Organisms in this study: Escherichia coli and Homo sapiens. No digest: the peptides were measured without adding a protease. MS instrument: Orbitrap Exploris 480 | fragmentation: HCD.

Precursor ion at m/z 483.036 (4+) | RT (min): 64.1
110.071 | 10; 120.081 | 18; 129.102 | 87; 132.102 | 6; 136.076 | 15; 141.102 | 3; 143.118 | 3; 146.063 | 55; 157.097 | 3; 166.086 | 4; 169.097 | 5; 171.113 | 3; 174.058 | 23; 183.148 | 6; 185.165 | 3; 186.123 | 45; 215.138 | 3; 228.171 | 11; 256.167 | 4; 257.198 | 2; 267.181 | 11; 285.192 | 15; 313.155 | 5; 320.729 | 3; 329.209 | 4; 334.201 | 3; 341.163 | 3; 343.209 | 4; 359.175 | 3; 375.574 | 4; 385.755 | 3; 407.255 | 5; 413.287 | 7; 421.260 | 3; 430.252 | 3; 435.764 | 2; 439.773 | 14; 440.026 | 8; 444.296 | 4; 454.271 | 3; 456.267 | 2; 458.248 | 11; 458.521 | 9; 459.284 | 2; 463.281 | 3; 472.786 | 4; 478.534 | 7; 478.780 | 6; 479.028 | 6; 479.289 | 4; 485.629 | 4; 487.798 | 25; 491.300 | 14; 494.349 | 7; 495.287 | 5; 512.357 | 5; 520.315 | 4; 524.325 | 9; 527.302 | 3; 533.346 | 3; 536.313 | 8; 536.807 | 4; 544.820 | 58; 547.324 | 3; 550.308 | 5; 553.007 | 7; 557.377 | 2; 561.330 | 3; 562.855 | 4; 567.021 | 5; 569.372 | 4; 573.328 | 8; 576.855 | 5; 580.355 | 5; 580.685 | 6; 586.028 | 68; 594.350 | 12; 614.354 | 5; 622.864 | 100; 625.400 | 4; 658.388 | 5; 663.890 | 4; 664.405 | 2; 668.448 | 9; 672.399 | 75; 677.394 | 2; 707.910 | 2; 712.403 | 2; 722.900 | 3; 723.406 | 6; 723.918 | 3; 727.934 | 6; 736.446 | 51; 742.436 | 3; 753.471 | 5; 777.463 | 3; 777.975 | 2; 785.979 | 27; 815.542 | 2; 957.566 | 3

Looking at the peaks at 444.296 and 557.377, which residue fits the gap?
A residue mass of 113.084, that of leucine or isoleucine (L/I), matches the observed gap of 113.081.

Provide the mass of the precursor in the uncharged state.
In daltons, 1928.115, from (m/z − 1.00728) × 4.

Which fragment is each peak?
444.296 [y4], 557.377 [y5], 385.755 [y7^2], 459.284 [y8^2], 487.798 [y9^2], 544.820 [y10^2], 594.350 [y11^2], 622.864 [y12^2], 672.399 [y13^2], 736.446 [y14^2], 491.300 [y14^3], 785.979 [y15^2], 524.325 [y15^3], 567.021 [y16^3], 586.028 [y17^3], 439.773 [y17^4], 174.058 [b1], 359.175 [b3], 458.248 [b4], 343.209 [b6^2], 742.436 [b7], 753.471 [y7-17], 957.566 [y9-17], 479.289 [y9-17^2], 536.313 [y10-17^2], 614.354 [y12-17^2], 663.890 [y13-17^2], 727.934 [y14-17^2], 777.463 [y15-17^2], 341.163 [b3-18], 334.201 [b6-18^2], 146.063 [a1], 478.534 [precursor-18^4], 478.780 [precursor-17^4], 129.102 [int(VG-28)], 143.118 [int(IG-28)], 157.097 [int(VG)], 171.113 [int(IG)], 186.123 [int(GK)], 228.171 [int(KV)], 256.167 [int(VGV)], 285.192 [int(GKV)], 413.287 [int(GKVK)], 120.081 [Imm-F], 440.026 [y17^4 M+1], 479.028 [precursor-17^4 M+1]

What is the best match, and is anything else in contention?
(ac)-MGKVKVGVNGFGRIGRLV
Match confidence: near certain
Also possible: none